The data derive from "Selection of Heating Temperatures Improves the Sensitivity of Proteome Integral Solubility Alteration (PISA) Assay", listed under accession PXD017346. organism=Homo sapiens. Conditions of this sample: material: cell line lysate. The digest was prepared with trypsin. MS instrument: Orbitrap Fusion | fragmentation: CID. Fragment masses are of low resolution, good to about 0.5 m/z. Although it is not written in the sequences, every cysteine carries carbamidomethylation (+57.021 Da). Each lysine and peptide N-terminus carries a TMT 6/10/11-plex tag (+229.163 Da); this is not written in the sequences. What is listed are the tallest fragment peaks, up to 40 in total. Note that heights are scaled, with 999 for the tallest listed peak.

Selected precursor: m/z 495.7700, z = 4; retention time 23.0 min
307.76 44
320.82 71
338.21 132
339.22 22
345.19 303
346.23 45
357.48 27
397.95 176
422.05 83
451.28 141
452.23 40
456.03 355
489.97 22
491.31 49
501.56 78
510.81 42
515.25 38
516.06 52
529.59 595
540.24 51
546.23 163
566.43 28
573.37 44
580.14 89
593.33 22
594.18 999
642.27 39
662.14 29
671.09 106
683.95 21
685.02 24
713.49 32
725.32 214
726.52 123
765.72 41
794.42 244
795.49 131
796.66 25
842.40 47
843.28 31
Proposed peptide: DIRPGAAFEPT[-18.0106]YIYR 0.85
Mods: dehydration on T11; Elemental formula: C90[13C]4H139N22[15N]O24; Theoretical neutral mass: 1979.0468 Da; Error: +2.1 ppm; Matched intensity: 68%; Bond coverage: 6 of 14; Species: Homo sapiens; Measured neutral mass: 1979.051 Da; Residues whose order the peaks leave open: I2-A7, P10-Y12, Y14-R15
Marked peaks: y2 (338.21) | b1 (345.19) | y6(2+) (397.95) | y3 (451.28) | y3 13C (452.23) | b7(2+) (456.03) | b8(2+) (529.59) | y14(3+) (546.23) | b9(2+) (594.18) | y6 (794.42) | y6 13C (795.49)